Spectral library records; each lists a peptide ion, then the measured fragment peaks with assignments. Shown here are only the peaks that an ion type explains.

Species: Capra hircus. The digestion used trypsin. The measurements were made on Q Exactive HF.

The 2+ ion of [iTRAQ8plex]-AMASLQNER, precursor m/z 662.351
101.071 (15) <imm(Q)>
112.087 (18) <imm(R-NH3)>
158.092 (12) <y1-NH3>
175.119 (100) <y1>
304.161 (14) <y2>
376.245 (78) <b1>
401.179 (23) <y3-NH3>
418.206 (12) <y3>
507.285 (28) <b2>
546.264 (15) <y4>
578.323 (24) <b3>
647.346 (17) <b4-H2O>
659.347 (16) <y5>
665.359 (27) <b4>
746.377 (24) <y6>
817.417 (43) <y7>
948.452 (71) <y8>
P(correct): 0.99

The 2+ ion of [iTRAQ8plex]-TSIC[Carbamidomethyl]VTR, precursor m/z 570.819
112.087 (20) <imm(R-NH3)>
133.043 (45) <imm(C(cam))>
158.093 (24) <y1-NH3>
175.119 (100) <y1>
259.140 (35) <y2-NH3>
305.210 (34) <tag ion>
361.155 (20) <int. SIC[Carbamidomethyl]>
375.237 (15) <y3>
475.280 (20) <b2-H2O>
493.291 (34) <b2>
535.262 (33) <y4>
561.813 (19) <precursor-H2O^2>
588.360 (15) <b3-H2O>
606.378 (25) <b3>
648.352 (18) <y5>
735.380 (45) <y6>
766.400 (23) <b4>
P(correct): 0.99

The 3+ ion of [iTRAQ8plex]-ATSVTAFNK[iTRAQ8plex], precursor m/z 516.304
183.113 (14) <int. VT-H2O>
201.124 (13) <int. VT>
376.247 (57) <b1>
451.315 (52) <y1>
459.285 (38) <b2-H2O>
477.297 (42) <b2>
546.315 (63) <b3-H2O>
548.334 (13) <y2-NH3>
564.325 (100) <b3>
565.360 (55) <y2>
645.383 (18) <b4-H2O>
663.395 (29) <b4>
712.430 (22) <y3>
746.431 (54) <b5-H2O>
764.447 (17) <b5>
817.462 (15) <b6-H2O>
P(correct): 0.99

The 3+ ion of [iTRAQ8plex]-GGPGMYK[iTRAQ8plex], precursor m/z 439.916
104.053 (45) <imm(M)>
136.076 (100) <imm(Y)>
155.081 (5) <int. GP>
305.207 (9) <tag ion>
362.230 (26) <b1>
391.255 (9) <a2>
419.252 (78) <b2>
451.314 (45) <y1>
516.301 (6) <b3>
573.326 (67) <b4>
614.380 (16) <y2>
676.374 (16) <a5>
704.368 (7) <b5>
P(correct): 0.99

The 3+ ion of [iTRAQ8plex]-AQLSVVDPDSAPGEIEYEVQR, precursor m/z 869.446
136.076 (16) <imm(Y)>
155.082 (42) <int. PG>
175.119 (46) <y1>
185.093 (19) <int. DP-CO>
213.088 (50) <int. DP>
256.128 (19) <int. SAP>
282.109 (56) <int. PDS-H2O>
284.125 (66) <int. PGE>
300.119 (22) <int. PDS>
305.210 (13) <tag ion>
376.245 (61) <b1>
397.207 (12) <int. PGEI>
402.247 (23) <y3>
504.307 (55) <b2>
589.394 (12) <a3>
617.391 (45) <b3>
686.413 (53) <b4-H2O>
694.350 (45) <y5>
704.422 (45) <b4>
775.500 (19) <a5>
785.484 (30) <b5-H2O>
803.485 (50) <b5>
823.392 (49) <y6>
902.555 (37) <b6>
936.483 (37) <y7>
1017.586 (78) <b7>
1065.520 (18) <y8>
1122.546 (44) <y9>
1219.599 (100) <y10>
P(correct): 0.99